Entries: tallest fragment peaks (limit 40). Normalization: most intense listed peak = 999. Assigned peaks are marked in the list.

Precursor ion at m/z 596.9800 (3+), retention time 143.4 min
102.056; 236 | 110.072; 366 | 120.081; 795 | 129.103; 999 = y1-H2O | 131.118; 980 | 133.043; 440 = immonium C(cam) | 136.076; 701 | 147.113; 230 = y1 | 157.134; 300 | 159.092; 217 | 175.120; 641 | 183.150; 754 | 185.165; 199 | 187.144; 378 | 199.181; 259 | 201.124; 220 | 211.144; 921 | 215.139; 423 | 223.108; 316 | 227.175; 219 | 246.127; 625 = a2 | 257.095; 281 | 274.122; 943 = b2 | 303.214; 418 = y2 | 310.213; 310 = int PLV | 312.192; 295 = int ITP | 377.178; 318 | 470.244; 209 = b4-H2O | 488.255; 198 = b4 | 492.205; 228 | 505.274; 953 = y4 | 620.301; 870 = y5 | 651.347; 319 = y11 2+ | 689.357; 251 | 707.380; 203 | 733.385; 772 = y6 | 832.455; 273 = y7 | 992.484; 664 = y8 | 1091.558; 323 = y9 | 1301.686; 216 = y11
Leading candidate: LC(+57.02)ITPLVC(+57.02)VLN(+0.98)SDRK
Conf.: 90%
Next best: none found
Modifications: carbamidomethylation on C2, carbamidomethylation on C8 and deamidation on N11; Molecular formula: C76H133N21O24S2; Share of listed intensity explained: 50%; Source protein: Schlafen family member 5 (SLFN5, Q08AF3); Protein's organism: Homo sapiens; Measured neutral mass: 1787.918 Da; Residues whose order the peaks leave open: L1-C2, I3-T4, P5-L6, S12-D13

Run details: The material is from Homo sapiens. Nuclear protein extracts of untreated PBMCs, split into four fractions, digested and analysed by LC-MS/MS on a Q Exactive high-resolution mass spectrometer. Conditions of this sample: material: peripheral blood mononuclear cells; treatment: untreated control; extract: nuclear proteins; method: Q Exactive LC-MS/MS. Protease for the digest: trypsin. Note that fragmentation was by HCD.